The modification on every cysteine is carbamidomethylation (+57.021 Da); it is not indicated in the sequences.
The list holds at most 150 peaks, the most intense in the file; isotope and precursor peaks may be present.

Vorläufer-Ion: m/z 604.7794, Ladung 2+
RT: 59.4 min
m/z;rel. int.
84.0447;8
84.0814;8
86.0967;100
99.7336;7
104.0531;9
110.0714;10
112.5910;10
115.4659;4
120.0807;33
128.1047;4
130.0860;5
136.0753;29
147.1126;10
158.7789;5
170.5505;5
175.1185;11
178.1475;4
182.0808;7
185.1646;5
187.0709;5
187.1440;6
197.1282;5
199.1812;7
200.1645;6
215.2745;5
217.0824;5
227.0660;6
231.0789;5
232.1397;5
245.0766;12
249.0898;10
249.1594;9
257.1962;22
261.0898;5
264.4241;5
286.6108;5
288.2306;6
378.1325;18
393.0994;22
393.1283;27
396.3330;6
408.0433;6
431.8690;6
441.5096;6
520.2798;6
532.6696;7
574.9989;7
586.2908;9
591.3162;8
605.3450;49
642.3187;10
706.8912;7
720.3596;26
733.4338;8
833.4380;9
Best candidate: EDMIEAMELK
Reliability: 0.99
Elemental formula: C50H85N11O19S2
Share of listed intensity explained: 33%
From protein: Putative actin-depolymerizing factor (G4VGX1)
Position in protein: 54-63
Organism: Schistosoma mansoni
Precursor neutral mass: 1207.544 Da
Residues whose order the peaks leave open: E1-D2, M7-L9
Peak assignments: 84.0447 is imm. E-H2O | 84.0814 is imm. K-NH3 | 86.0967 is imm. L/I | 104.0531 is imm. M | 130.0860 is y1-NH3 | 147.1126 is y1 | 217.0824 is a2 | 227.0660 is b2-H2O | 245.0766 is b2 | 520.2798 is y4 | 591.3162 is y5 | 720.3596 is y6 | 833.4380 is y7

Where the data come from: Biological source: Schistosoma mansoni. Sample conditions: material: esophageal fragment of adult worm; time: adult, 45 days after mouse infection. The protein sample was treated with trypsin for digestion. The spectra were recorded on Q Exactive HF.